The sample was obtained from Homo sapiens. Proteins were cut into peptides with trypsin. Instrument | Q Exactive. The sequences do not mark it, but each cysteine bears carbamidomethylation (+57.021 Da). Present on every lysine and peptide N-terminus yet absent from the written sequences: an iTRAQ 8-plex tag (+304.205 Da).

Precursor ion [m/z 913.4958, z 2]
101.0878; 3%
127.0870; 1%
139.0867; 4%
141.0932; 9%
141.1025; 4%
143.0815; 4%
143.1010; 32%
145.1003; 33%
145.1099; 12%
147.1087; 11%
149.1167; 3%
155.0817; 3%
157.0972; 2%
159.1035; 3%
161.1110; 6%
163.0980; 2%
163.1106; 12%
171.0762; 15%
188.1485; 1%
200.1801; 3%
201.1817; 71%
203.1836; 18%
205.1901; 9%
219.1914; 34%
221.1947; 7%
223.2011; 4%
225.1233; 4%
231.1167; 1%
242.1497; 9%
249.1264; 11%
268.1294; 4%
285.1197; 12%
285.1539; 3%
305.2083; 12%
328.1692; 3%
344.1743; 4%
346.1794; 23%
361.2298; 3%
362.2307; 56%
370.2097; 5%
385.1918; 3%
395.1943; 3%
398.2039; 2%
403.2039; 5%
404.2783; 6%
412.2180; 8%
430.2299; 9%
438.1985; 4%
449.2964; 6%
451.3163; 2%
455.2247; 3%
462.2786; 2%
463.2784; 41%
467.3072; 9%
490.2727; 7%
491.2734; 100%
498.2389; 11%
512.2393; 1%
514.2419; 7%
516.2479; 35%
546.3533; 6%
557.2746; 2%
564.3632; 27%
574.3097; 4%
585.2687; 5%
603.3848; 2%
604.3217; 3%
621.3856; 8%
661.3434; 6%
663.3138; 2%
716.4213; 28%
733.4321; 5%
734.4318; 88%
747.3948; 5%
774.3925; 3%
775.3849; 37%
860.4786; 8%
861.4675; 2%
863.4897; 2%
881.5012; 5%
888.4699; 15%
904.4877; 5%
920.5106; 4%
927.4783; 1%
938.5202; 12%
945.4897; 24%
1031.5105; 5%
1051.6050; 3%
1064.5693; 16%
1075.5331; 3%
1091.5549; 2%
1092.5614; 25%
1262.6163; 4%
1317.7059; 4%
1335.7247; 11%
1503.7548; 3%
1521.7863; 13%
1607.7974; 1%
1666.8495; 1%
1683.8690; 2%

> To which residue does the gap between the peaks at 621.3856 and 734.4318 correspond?
Peak-to-peak difference 113.0462; matches proline (P) with oxidation, residue mass 113.0477.

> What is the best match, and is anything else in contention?
#1 GEP(ox)GNIGFP(ox)GP(ox)K, 90%

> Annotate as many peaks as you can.
491.2734 → b2
734.4318 → y4
362.2307 → b1
463.2784 → a2
775.3849 → b5
716.4213 → y4-18
564.3632 → y2
1092.5614 → b8
945.4897 → b7
1064.5693 → a8
888.4699 → b6
171.0762 → int. P(ox)G
285.1197 → int. P(ox)GN
938.5202 → y6
1335.7247 → y10
621.3856 → y3
860.4786 → a6
546.3533 → y2-18
661.3434 → b4
747.3948 → a5
881.5012 → y5
904.4877 → precursor-18^2
1262.6163 → b10
143.0815 → int. P(ox)G-28
1075.5331 → b8-17
1051.6050 → y7
604.3217 → b3
455.2247 → int. P(ox)GNIG
285.1539 → int. GNI
398.2039 → int. P(ox)GNI
451.3163 → y1
927.4783 → b7-18

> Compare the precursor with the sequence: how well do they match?
The mass error is -3.3 ppm, as the calculated m/z is 913.4988.

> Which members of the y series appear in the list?
y1, y2, y3, y4, y5, y6, y7 and y10.

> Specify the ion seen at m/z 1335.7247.
Assignment for m/z 1335.7247: y10, i.e. the last 10 residues (PGNIGFPGPK), charge 1+.